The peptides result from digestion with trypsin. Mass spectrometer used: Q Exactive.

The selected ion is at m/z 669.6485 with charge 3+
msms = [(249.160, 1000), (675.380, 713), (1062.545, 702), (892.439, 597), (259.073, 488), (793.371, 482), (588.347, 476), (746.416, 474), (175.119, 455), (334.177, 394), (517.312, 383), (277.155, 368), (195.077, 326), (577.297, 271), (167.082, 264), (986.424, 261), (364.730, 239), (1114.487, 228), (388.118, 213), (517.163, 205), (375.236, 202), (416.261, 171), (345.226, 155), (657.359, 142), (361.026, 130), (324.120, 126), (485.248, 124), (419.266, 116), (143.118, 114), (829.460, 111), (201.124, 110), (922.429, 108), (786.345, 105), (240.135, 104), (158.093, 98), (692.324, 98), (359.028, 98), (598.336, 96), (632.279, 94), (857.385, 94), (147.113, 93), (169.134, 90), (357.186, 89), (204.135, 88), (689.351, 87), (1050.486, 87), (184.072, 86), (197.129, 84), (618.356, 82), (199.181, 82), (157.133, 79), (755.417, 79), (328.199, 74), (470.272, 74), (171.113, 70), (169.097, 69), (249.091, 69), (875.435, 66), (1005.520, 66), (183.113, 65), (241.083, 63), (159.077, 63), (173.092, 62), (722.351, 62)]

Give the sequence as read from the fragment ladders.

Converting the precursor at m/z 669.6485 (3+) to neutral mass gives 2005.924 Da.

Take water plus a proton (19.018) as the start and read the y series from the C-terminus:
y1 175.119: +156.101 = R
y3 345.226: +170.107 = a gap that could be A + V, or G + L/I
y4 416.261: +71.035 = A
y5 517.312: +101.051 = T
y6 588.347: +71.035 = A
y7 675.380: +87.033 = S
y8 746.416: +71.036 = A
Taking the last y ion from MH+ leaves 1260.51 = unidentified residues

The b series goes from the N-terminus, and its starting value is a proton (1.007):
b2 259.073: +258.066 = possibly E + E
b3 388.118: +129.045 = E
b4 517.163: +129.045 = E
b6 786.345: +269.182 = a gap that could be L/I + R
b7 857.385: +71.040 = A
b8 986.424: +129.039 = E
b9 1114.487: +128.063 = Q

Across the two ladders, b 1114.487 to the complement of y 746.416: 147.04 = M(+15.99)

Together the steps give <258.066>EE<269.182>AEQM[Oxidation]ASATA<170.107>R, with each open stretch written as its mass.

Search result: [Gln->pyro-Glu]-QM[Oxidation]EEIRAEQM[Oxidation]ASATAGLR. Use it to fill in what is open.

The gap of 258.066 is [Gln->pyro-Glu]-QM[Oxidation], calculated 258.067.
The gap of 269.182 is IR, calculated 269.185.
The gap of 170.107 is GL, calculated 170.106.
The whole peptide comes to 2005.920 Da, against 2005.924 measured.

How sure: very strong
Peaks accounted for: 158.093 is y1-NH3 | 175.119 is y1 | 195.077 is b2-CH4SO | 259.073 is b2 | 324.120 is b3-CH4SO | 328.199 is y3-NH3 | 345.226 is y3 | 388.118 is b3 | 416.261 is y4 | 470.272 is internal-EIRA | 485.248 is internal-RAEQ | 517.163 is b4 | 517.312 is y5 | 588.347 is y6 | 675.380 is y7 | 689.351 is y13²⁺ | 722.351 is b6-CH4SO | 746.416 is y8 | 786.345 is b6 | 829.460 is y9-CH4SO | 857.385 is b7 | 875.435 is y9-H2O | 922.429 is b8-CH4SO | 986.424 is b8 | 1050.486 is b9-CH4SO | 1114.487 is b9